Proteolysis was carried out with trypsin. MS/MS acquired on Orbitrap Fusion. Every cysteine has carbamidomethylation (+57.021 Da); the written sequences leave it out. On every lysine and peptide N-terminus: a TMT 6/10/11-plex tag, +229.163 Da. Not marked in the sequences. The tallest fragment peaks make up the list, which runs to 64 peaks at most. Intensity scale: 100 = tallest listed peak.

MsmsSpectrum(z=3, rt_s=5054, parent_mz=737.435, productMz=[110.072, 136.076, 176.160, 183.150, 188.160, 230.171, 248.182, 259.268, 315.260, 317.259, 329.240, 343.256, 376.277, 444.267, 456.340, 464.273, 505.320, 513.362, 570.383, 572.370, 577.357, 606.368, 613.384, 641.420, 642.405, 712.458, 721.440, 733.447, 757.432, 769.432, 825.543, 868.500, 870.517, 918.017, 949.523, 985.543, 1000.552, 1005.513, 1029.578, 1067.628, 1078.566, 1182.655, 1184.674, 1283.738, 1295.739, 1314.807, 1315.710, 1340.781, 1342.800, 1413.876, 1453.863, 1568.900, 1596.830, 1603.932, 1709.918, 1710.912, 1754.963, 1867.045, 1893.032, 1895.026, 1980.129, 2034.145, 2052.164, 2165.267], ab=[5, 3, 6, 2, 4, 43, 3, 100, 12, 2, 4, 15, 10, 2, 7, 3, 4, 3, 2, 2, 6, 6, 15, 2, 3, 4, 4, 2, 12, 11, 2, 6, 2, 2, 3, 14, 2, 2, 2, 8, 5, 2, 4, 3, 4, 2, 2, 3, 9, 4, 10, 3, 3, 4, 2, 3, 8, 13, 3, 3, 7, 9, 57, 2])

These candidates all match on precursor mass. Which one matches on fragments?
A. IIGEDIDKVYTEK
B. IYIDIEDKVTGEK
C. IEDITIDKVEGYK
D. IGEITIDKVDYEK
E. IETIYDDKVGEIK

Answer: A
Matches among the b and y ions: 20 for A, 4 for B, 4 for C, 6 for D and 3 for E.

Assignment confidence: 99%
Fragment annotation: 376.277 y(1); 505.320 y(2); 606.368 y(3); 769.432 y(4); 868.500 y(5); 613.384 y(6)^2+; 1340.781 y(7); 1453.863 y(8); 1568.900 y(9); 1754.963 y(11); 343.256 b(1); 456.340 b(2); 513.362 b(3); 642.405 b(4); 757.432 b(5); 870.517 b(6); 985.543 b(7); 1342.800 b(8); 721.440 b(9)^2+; 918.017 b(12)^2+; 315.260 a(1); 1314.807 a(8); 136.076 Y immonium; 230.171 intact tag